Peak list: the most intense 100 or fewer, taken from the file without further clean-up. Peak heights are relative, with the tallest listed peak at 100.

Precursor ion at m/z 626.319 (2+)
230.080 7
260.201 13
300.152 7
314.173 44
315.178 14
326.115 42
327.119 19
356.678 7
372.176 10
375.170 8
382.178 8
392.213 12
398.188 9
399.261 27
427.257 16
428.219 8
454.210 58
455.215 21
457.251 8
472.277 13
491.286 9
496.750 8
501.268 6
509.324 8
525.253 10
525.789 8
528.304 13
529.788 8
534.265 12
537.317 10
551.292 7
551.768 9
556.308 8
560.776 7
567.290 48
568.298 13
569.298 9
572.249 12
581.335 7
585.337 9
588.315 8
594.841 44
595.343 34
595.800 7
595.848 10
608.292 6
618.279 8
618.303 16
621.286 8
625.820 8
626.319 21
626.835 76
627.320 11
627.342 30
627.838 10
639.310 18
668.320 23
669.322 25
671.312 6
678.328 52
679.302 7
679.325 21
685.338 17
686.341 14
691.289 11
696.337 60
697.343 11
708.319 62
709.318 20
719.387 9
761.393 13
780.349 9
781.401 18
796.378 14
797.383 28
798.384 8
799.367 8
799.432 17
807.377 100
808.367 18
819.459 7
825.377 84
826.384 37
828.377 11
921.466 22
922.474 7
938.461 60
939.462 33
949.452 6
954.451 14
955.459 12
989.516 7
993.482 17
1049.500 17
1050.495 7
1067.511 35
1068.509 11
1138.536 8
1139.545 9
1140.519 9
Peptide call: LAEIEEIKC(+47.98)R - 0.90
Chemical formula: C51H90N14O20S; Monoisotopic mass: 1250.6177 Da; Intensity explained: 53%; Backbone bonds with an ion: 8 of 9; Protein match: Early endosome antigen 1 (EEA1, Q15075); Location: 1126-1135; Order not fixed by the main ion series: C9-R10
Assignments: 807.377 (y6-H2O); 825.377 (y6); 696.337 (y5); 938.461 (y7); 454.210 (y3); 678.328 (y5-H2O); 567.290 (y4); 314.173 (b3); 326.115 (y2); 826.384 (y6 13C); 1067.511 (y8); 939.462 (y7 13C); 399.261 (a4); 626.319 (parent 2+); 679.325 (y5-H2O 13C); 455.215 (y3 13C); 327.119 (y2 13C); 808.367 (y6-NH3); 1049.500 (y8-H2O); 685.338 (b6); 427.257 (b4); 315.178 (b3 13C); 686.341 (b6 13C); 568.298 (y4 13C); 528.304 (a5); 534.265 (y8 2+); 1068.509 (y8 13C); 697.343 (y5 13C); 372.176 (int EIE); 525.253 (y8-H2O 2+); 569.298 (y4 13C2); 1139.545 (y9 13C); 556.308 (b5); 1138.536 (y9); 560.776 (y9-H2O 2+); 1050.495 (y8-H2O 13C); 679.302 (y5-NH3)

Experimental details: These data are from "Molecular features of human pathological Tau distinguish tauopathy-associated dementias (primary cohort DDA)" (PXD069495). The origin of the sample is Homo sapiens. Protease used: trypsin. Acquisition instrument: timsTOF Pro.